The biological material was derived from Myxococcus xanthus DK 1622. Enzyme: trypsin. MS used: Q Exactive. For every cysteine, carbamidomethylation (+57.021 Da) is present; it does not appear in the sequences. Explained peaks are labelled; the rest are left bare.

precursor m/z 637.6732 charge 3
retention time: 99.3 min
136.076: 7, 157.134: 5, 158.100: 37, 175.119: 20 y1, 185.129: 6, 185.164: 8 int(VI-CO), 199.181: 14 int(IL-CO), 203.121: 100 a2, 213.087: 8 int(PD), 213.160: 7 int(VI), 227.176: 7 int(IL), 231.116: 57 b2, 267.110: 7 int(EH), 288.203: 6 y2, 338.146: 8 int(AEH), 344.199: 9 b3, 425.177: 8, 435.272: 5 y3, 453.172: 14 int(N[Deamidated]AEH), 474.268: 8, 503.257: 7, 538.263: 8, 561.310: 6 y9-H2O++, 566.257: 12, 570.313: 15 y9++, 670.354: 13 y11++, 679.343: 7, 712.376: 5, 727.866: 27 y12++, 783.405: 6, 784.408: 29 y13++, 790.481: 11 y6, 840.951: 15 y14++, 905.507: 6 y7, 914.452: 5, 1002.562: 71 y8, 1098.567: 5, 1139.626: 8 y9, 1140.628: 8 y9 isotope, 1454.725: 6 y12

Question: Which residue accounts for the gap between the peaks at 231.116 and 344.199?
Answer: Gap of 113.083 observed, consistent with residue mass 113.084 for leucine or isoleucine (L/I).

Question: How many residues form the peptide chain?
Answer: 16 residues.

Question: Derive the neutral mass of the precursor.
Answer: The value is 1909.998 Da, the product of (m/z − 1.00728) and 3.

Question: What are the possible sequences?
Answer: MVILN[Deamidated]AEHPDILEFIR (almost certain, 99%)